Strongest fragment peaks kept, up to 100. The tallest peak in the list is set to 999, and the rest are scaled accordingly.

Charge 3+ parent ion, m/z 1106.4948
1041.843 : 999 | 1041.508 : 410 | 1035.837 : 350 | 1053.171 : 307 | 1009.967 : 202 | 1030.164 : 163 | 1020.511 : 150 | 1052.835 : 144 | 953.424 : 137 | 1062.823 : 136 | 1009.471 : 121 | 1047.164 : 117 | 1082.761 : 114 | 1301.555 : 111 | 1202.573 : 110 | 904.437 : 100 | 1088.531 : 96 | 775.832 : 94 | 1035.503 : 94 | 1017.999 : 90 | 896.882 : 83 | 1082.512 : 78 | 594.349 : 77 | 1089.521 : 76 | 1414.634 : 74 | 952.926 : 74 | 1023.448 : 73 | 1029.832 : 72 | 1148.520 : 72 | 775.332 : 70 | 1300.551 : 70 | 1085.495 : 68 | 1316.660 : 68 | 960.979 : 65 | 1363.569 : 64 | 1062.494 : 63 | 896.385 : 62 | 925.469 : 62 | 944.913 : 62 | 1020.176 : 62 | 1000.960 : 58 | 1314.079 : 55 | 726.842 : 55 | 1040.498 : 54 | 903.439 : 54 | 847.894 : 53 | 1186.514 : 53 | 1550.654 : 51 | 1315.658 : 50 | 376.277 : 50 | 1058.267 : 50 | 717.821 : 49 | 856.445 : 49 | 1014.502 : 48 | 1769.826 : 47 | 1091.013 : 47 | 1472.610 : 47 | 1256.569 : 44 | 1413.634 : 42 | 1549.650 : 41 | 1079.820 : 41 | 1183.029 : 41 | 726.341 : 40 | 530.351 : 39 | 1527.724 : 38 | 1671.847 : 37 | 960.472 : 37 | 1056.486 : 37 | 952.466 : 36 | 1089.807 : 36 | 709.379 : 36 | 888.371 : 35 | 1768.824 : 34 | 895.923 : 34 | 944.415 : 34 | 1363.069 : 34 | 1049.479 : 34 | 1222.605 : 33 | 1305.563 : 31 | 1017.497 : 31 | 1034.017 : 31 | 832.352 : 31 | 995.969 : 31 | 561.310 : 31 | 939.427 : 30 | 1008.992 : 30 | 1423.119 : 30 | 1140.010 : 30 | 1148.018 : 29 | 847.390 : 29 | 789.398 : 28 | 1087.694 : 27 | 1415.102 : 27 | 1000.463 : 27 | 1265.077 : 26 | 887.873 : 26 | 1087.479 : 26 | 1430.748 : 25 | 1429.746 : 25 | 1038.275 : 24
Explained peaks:
- 376.28: y1 +K[TMT6plex]
- 594.35: y3 +M[Oxidation]A
- 709.38: y4 +D
- 856.45: y5 +F
- 1023.45: y6 +S[Phospho]
- 1186.51: y7 +Y
- 1300.55: y8 +N
- 1413.63: y9 +L
- 1768.82: y12 +NQL
- 561.31: b3 +[TMT6plex]-TTE
- 789.40: b5 +NN
- 903.44: b6 +N
- 1040.50: b7 +H
- 717.82: b10++ +S[Phospho]LN
- 1549.65: b11 +D
- 775.33: b11++
- 832.35: b12++ +N
- 896.39: b13++ +Q
- 952.93: b14++ +L
- 1009.47: b15++ +L
- 1148.02: b17++ +NY
- 530.35: y3-CH4SO
- 925.47: y6-H3PO4
- 1088.53: y7-H3PO4
- 1202.57: y8-H3PO4
- 1315.66: y9-H3PO4
- 1222.61: b9-H3PO4
- 726.34: b11-H3PO4++
- 847.39: b13-H3PO4++
- 887.87: b13-NH3++
- 944.42: b14-NH3++
- 960.47: b15-H3PO4++
- 1000.46: b15-H2O++
- 1000.96: b15-NH3++
- 1017.50: b16-H3PO4++
- 726.84: b11-H3PO4++ iso1
- 775.83: b11++ iso1
- 847.89: b13-H3PO4++ iso1
- 888.37: b13-NH3++ iso1
- 896.88: b13++ iso1
- 944.91: b14-NH3++ iso1
- 953.42: b14++ iso1
- 960.98: b15-H3PO4++ iso1
- 1009.97: b15++ iso1
- 1148.52: b17++ iso1
- 1301.56: y8 iso1
- 1316.66: y9-H3PO4 iso1
- 1550.65: b11 iso1
- 1769.83: y12 iso1
Putative peptide: [TMT6plex]-TTENNNHS[Phospho]LNDNQLLNYS[Phospho]FDM[Oxidation]AK[TMT6plex]
Probability correct: 99%
Competing matches: none close
Elemental formula: C128[13C]8H213N35[15N]2O53P2S
Error: +3.4 ppm
Organism: Plasmodium falciparum
Precursor neutral mass: 3316.463 Da

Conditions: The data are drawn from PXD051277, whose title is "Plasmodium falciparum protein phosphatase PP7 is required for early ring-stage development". The biological material was derived from Plasmodium falciparum 3D7. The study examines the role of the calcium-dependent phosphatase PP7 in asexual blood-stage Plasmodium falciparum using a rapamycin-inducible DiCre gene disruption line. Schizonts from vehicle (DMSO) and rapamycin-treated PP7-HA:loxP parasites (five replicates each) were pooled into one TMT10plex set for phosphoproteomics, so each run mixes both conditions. The digestion used trypsin. The peptide ions were fragmented by CID; the mass spectrometer was Orbitrap Eclipse.